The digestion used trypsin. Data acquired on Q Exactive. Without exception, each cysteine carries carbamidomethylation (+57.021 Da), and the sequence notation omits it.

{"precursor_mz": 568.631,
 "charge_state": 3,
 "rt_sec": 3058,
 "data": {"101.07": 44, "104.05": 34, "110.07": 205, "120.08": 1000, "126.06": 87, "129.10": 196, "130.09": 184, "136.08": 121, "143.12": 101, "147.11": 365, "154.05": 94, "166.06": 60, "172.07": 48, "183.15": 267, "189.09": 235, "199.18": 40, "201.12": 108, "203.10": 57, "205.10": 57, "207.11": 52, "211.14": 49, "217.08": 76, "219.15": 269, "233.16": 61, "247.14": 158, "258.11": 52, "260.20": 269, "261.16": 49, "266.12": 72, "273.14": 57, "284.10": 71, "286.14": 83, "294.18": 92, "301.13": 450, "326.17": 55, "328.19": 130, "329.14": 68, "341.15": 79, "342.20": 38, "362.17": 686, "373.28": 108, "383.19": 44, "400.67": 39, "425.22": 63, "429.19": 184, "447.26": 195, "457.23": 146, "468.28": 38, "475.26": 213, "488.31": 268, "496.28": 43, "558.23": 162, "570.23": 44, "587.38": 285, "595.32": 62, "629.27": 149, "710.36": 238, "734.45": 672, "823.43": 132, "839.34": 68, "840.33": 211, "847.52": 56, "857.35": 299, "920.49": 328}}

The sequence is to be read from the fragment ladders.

The precursor appears at m/z 568.631 with charge 3+; its neutral mass is 1702.871 Da.

The y ladder begins at 19.018 (water plus a proton) and is read from the C-terminus:
y1 147.11: +128.09 = K
y2 260.20: +113.09 = L/I
y3 373.28: +113.08 = L/I
y4 488.31: +115.03 = D
y5 587.38: +99.07 = V
y6 734.45: +147.07 = F
y7 847.52: +113.07 = L/I
From: last y ion; to: whole peptide (MH+); difference: 856.36 = unidentified residues

The b series is read from the N-terminus and starts from a proton (1.007):
b2 301.13: +300.12 = a gap that may be H + Y, or N + W (this step gives no order)
b3 429.19: +128.06 = Q
b4 558.23: +129.04 = E
b5 629.27: +71.04 = A
b ion 857.35: +228.08 = a gap that may be M + P, or N + N (this step gives no order)

That gives {300.12}QEA{228.08}LFVDLLK; these steps do not settle the rest. Mass does not tell L from I, so L stands for either.

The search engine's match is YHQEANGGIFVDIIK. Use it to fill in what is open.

YH weighs 300.122, for the gap of 300.12.
NGG weighs 228.086, for the gap of 228.08.
Whole peptide: calculated 1702.868 Da, measured 1702.871.

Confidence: very strong
Fragment annotation: 147.11 y1 +K; 260.20 y2 +I; 373.28 y3 +I; 488.31 y4 +D; 587.38 y5 +V; 734.45 y6 +F; 847.52 y7 +I; 301.13 b2 +YH; 429.19 b3 +Q; 558.23 b4 +E; 629.27 b5 +A; 400.67 b7 2+ +NG; 857.35 b8 +G; 129.10 y1-H2O; 130.09 y1-NH3; 839.34 b8-H2O; 840.33 b8-NH3; 273.14 a2; 172.07 int(NG); 219.15 int(FV-CO); 233.16 int(IF-CO); 247.14 int(FV); 258.11 int(QE); 261.16 int(IF); 266.12 int(HQ); 328.19 int(VDI); 329.14 int(QEA); 342.20 int(DII); 362.17 int(FVD); 475.26 int(IFVD); 101.07 Imm-Q; 110.07 Imm-H; 120.08 Imm-F; 136.08 Imm-Y
Further peaks fit a co-eluting peptide: SEPIDGLMFK/2 at m/z 568.79, with 217.08 b2; 294.18 y2; 425.22 y3; 595.32 y5; 710.36 y6; 920.49 y8